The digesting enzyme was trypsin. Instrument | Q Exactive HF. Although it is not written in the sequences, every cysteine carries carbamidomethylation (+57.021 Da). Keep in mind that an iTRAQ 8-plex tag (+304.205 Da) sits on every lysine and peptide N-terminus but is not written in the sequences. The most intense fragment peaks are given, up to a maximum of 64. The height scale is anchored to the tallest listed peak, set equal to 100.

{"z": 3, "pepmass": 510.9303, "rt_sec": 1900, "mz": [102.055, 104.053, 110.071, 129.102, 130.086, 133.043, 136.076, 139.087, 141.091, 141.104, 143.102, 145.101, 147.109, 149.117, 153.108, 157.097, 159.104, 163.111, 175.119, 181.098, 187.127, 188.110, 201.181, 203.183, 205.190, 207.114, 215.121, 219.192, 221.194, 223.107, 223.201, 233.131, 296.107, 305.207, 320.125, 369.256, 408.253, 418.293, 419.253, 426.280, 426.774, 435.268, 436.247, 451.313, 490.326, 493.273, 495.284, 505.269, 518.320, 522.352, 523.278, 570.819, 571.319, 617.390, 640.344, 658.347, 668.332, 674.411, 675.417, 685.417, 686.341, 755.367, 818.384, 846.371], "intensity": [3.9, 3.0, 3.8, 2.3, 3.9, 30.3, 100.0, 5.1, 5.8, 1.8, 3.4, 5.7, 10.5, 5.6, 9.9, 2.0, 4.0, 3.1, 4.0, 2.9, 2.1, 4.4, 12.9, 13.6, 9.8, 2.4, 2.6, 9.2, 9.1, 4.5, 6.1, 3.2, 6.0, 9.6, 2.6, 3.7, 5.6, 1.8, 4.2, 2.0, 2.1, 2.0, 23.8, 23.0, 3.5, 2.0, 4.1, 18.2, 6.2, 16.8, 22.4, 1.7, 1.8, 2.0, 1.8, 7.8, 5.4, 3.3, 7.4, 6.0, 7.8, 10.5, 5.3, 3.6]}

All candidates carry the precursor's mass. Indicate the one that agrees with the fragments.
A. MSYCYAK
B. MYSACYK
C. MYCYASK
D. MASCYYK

MSYCYAK, option A. Matches among the b and y ions: 7 for A, 3 for B, 2 for C and 2 for D.

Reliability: 0.99
Identified fragments: y1 451.313, y2 522.352, y3 685.417, b1 436.247, b2 523.278, b3 686.341, b4 846.371, b2-H2O 505.269, b3-H2O 668.332, a1 408.253, a2 495.284, a3 658.347, imm M 104.053, imm C(cam) 133.043, imm Y 136.076, cleaved tag 305.207